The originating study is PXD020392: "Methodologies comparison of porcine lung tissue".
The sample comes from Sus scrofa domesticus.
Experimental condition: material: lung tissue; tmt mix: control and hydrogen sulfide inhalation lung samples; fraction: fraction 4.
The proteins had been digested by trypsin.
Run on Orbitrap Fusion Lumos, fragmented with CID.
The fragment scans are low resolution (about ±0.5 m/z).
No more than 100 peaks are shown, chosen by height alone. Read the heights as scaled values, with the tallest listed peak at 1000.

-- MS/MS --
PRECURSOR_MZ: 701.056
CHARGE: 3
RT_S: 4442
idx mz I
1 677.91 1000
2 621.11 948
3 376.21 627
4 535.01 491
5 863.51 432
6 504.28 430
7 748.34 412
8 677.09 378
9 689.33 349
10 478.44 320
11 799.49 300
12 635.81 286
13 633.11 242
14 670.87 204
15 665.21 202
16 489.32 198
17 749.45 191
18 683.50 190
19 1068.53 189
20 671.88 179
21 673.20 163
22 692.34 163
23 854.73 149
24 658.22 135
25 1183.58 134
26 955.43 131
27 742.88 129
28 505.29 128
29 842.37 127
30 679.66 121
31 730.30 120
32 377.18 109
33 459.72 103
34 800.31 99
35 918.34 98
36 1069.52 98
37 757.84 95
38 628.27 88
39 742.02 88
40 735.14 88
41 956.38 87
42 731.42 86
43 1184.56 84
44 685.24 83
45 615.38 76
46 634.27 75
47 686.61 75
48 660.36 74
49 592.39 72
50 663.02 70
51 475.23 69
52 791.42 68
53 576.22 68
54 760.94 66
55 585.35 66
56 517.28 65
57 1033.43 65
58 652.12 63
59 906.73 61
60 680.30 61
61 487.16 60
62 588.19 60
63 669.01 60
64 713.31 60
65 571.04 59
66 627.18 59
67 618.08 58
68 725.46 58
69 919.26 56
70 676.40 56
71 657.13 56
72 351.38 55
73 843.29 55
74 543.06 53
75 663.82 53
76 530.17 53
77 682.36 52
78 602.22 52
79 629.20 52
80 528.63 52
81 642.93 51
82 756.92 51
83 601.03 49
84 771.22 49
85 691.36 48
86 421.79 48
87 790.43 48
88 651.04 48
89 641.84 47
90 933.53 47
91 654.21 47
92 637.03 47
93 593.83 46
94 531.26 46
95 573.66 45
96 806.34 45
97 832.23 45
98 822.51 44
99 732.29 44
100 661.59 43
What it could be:
  (tmt)-QQVQELLDGLDEQK(tmt) - 99%
Mods: a TMT 6/10/11-plex tag on the N-terminus and a TMT 6/10/11-plex tag on K14
Formula: C85[13C]8H155N21[15N]2O31
Calculated mass: 2100.1468 Da
Bond coverage: 11 of 13
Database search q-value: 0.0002
Observed mass: 2100.146 Da
Order not fixed by the main ion series: Q1-V3
What each peak is:
- y1, 376.21
- y2, 504.28
- y4, 748.34
- y6, 918.34
- y6^2, 459.72
- y7, 1033.43
- y7^2, 517.28
- b3, 585.35
- b4, 713.31
- b5, 842.37
- b6, 955.43
- b6^2, 478.44
- b7, 1068.53
- b7^2, 535.01
- b8, 1183.58
- b9^2, 621.11
- b10^2, 677.09
- b11^2, 735.14
- b12^2, 799.49
- b13^2, 863.51
- y4-H2O, 730.30
- y1 M+1, 377.18
- y2 M+1, 505.29
- y4 M+1, 749.45
- b5 M+1, 843.29
- y6 M+1, 919.26
- b6 M+1, 956.38
- b7 M+1, 1069.52
- b8 M+1, 1184.56